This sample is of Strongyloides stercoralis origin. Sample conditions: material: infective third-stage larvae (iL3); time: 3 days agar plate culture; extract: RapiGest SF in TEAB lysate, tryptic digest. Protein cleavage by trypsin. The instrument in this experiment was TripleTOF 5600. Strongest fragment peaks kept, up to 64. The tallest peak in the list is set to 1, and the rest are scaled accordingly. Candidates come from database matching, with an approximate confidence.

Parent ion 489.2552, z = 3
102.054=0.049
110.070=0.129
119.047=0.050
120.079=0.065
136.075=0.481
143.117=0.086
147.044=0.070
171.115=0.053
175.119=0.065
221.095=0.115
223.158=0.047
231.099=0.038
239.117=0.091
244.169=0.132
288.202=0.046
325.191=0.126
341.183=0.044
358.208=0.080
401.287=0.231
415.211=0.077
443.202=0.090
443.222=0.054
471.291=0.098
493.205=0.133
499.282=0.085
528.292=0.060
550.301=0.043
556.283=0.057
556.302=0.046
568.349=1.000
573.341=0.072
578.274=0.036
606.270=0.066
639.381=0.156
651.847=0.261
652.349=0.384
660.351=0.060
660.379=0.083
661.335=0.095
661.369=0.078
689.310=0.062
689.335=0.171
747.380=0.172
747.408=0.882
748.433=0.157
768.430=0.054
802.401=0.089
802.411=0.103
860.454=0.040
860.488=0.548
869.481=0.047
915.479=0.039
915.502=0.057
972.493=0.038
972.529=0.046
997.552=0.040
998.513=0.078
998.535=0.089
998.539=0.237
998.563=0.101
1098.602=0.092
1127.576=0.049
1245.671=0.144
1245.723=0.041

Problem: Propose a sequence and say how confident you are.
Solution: YGFTHISSGDLLR
Match probability: 0.99

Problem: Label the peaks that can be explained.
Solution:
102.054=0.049 [unassigned]
110.070=0.129 [imm. H]
119.047=0.050 [unassigned]
120.079=0.065 [imm. F]
136.075=0.481 [imm. Y]
143.117=0.086 [unassigned]
147.044=0.070 [unassigned]
171.115=0.053 [unassigned]
175.119=0.065 [y1]
221.095=0.115 [b2]
223.158=0.047 [unassigned]
231.099=0.038 [unassigned]
239.117=0.091 [TH internal]
244.169=0.132 [unassigned]
288.202=0.046 [y2]
325.191=0.126 [unassigned]
341.183=0.044 [unassigned]
358.208=0.080 [unassigned]
401.287=0.231 [y3]
415.211=0.077 [unassigned]
443.202=0.090 [unassigned]
443.222=0.054 [unassigned]
471.291=0.098 [unassigned]
493.205=0.133 [unassigned]
499.282=0.085 [y9++]
528.292=0.060 [unassigned]
550.301=0.043 [unassigned]
556.283=0.057 [unassigned]
556.302=0.046 [y5-NH3]
568.349=1.000 [unassigned]
573.341=0.072 [y5]
578.274=0.036 [a5]
606.270=0.066 [b5]
639.381=0.156 [unassigned]
651.847=0.261 [y12++]
652.349=0.384 [y12++ isotope]
660.351=0.060 [unassigned]
660.379=0.083 [y6]
661.335=0.095 [unassigned]
661.369=0.078 [unassigned]
689.310=0.062 [unassigned]
689.335=0.171 [unassigned]
747.380=0.172 [unassigned]
747.408=0.882 [y7]
748.433=0.157 [unassigned]
768.430=0.054 [unassigned]
802.401=0.089 [unassigned]
802.411=0.103 [unassigned]
860.454=0.040 [unassigned]
860.488=0.548 [y8]
869.481=0.047 [unassigned]
915.479=0.039 [unassigned]
915.502=0.057 [unassigned]
972.493=0.038 [unassigned]
972.529=0.046 [unassigned]
997.552=0.040 [y9]
998.513=0.078 [unassigned]
998.535=0.089 [unassigned]
998.539=0.237 [unassigned]
998.563=0.101 [unassigned]
1098.602=0.092 [y10]
1127.576=0.049 [unassigned]
1245.671=0.144 [y11]
1245.723=0.041 [unassigned]

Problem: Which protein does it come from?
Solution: Adenylate kinase isoenzyme 1 (A0AAF5DHI3), residues 203 to 215; the same sequence is also encoded elsewhere (other genes: 1).